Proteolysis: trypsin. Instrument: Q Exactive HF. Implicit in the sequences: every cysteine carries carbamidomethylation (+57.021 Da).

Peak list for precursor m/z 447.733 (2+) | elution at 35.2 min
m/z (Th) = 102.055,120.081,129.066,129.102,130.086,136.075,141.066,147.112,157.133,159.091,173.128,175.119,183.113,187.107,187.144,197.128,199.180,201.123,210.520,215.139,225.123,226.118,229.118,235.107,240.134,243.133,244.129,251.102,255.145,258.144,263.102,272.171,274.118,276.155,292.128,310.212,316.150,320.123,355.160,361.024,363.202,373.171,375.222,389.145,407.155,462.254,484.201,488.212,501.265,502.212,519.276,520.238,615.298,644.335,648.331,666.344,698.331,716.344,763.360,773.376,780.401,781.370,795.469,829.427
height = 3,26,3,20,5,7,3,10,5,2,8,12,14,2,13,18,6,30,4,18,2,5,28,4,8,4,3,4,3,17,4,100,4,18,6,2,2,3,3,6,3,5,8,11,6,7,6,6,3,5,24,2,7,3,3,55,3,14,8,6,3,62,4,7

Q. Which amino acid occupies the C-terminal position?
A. K, lysine.

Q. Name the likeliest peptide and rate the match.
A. IDFGSVEK
Conf.: confident

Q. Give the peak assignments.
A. 102.055 is imm(E) | 120.081 is imm(F) | 129.102 is y1-H2O | 130.086 is y1-NH3 | 147.112 is y1 | 187.107 is internal SV | 201.123 is a2 | 226.118 is internal GSV-H2O | 229.118 is b2 | 235.107 is internal DF-CO | 244.129 is internal GSV | 258.144 is y2-H2O | 263.102 is internal DF | 274.118 is internal FGS-H2O | 276.155 is y2 | 292.128 is internal FGS | 316.150 is internal SVE | 320.123 is internal DFG | 373.171 is internal GSVE | 375.222 is y3 | 407.155 is internal DFGS | 462.254 is y4 | 501.265 is y5-H2O | 519.276 is y5 | 520.238 is b5 | 648.331 is y6-H2O | 666.344 is y6 | 763.360 is y7-H2O | 781.370 is y7

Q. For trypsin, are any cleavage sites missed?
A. None were missed.

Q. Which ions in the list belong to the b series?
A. b2 and b5.

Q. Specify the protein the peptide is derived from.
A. Uncharacterized protein LOC116307088 (LOC116307088, A0A6P8J0U0, Actinia tenebrosa), residues 321 to 328.

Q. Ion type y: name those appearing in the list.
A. y1, y2, y3, y4, y5, y6 and y7.